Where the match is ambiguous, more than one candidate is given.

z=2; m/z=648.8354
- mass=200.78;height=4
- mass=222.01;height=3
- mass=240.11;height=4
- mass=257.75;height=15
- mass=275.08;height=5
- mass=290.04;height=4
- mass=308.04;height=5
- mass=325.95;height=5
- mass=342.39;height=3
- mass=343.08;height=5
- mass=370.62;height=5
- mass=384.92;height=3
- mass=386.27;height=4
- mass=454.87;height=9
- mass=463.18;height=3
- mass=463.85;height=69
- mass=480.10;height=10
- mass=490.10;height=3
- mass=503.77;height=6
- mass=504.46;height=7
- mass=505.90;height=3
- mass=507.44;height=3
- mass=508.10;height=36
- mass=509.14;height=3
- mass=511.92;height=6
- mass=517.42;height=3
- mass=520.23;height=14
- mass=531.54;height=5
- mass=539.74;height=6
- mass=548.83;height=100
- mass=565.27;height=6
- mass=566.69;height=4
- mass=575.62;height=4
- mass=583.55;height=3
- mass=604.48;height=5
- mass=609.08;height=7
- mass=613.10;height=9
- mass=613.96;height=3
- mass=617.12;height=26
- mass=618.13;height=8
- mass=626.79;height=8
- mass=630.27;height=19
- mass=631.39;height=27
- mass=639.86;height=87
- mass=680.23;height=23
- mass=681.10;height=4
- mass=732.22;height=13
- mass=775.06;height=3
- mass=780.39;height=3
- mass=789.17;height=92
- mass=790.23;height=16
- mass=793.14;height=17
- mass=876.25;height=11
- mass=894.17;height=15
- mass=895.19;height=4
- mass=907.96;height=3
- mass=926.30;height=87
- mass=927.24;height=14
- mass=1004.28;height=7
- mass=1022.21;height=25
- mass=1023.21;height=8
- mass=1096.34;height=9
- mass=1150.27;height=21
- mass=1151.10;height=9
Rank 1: AEGIHGDLTQQK
Probability correct: 99%
Elemental formula: C54H89N17O20
Precursor mass error: +7.1 ppm
Cleavages seen: 11 of 11
Taxon: Trichococcus patagoniensis
Observed mass: 1295.656 Da
Order taken from the database: none
Peaks accounted for:
200.78 b2
257.75 b3
275.08 y2
343.08 a4
384.92 y3-H2O
463.85 y8^2
480.10 a5
490.10 b5-H2O
508.10 b5
509.14 b5 M+1
520.23 y9^2
548.83 y10^2
613.10 y11^2
617.12 y5
618.13 y5 M+1
639.86 p-H2O^2
680.23 b7
681.10 b7 M+1
732.22 y6
775.06 b8-H2O
789.17 y7
790.23 y7 M+1
793.14 b8
876.25 b9-H2O
894.17 b9
895.19 b9 M+1
926.30 y8
927.24 y8 M+1
1004.28 b10-H2O
1022.21 b10
1023.21 b10 M+1
1096.34 y10
1150.27 b11
1151.10 b11 M+1

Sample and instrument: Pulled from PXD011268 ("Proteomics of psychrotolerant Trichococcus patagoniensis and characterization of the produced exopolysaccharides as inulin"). Taxon: Trichococcus patagoniensis. Recorded for this sample: strain: DSM 18806T; material: cells; treatment: growth at 0 °C; extract: French press lysate, in-gel tryptic digest; fraction: gel slice b. Peptides were generated by digestion with trypsin. Run on LTQ Orbitrap, fragmented with CID. Fragment m/z values are accurate only to about 0.5.